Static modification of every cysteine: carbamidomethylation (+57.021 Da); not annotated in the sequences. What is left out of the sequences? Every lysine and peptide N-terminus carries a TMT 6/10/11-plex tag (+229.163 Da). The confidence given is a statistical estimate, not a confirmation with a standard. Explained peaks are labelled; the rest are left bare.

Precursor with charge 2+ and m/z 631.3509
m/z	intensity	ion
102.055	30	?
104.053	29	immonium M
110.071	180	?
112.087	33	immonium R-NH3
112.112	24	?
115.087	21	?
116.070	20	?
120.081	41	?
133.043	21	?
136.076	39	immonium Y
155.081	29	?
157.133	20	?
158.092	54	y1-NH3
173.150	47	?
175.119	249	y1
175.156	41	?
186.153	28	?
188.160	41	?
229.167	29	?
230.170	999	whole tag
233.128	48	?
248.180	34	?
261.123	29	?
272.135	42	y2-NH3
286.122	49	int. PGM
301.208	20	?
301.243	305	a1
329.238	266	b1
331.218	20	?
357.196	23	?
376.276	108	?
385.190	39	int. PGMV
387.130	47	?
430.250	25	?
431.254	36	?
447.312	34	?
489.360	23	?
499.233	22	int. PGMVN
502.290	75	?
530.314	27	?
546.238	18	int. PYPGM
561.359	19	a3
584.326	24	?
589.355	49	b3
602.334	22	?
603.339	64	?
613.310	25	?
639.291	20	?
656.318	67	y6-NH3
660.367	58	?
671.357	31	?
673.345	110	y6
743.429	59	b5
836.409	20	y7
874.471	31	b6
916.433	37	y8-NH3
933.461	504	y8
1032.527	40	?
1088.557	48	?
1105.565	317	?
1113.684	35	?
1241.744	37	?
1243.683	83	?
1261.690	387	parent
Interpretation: VPYPGMVNR
Confidence in the match: almost certain
PTMs: only the fixed ones; Elemental formula: C54[13C]4H93N14[15N]O14S; Matched intensity: 64%; Backbone bonds with an ion: 6 of 8; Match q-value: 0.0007; Measured neutral mass: 1260.687 Da; Order taken from the database: P4-G5, V7-N8

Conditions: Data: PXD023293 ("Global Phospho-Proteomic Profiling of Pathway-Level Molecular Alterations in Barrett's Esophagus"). Source organism: Homo sapiens. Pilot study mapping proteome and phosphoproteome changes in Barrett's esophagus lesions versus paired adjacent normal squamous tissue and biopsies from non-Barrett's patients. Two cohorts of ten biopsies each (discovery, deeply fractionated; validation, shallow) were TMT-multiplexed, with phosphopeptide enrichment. Conditions of this sample: material: esophageal biopsy; multiplexed: Barrett's esophagus, paired adjacent normal and non-Barrett's control biopsies. Peptides were produced with trypsin as the protease. Instrument used: Q Exactive HF-X. Peaks come from MaxQuant's processed lists, in which most multiply charged fragments are given as 1+.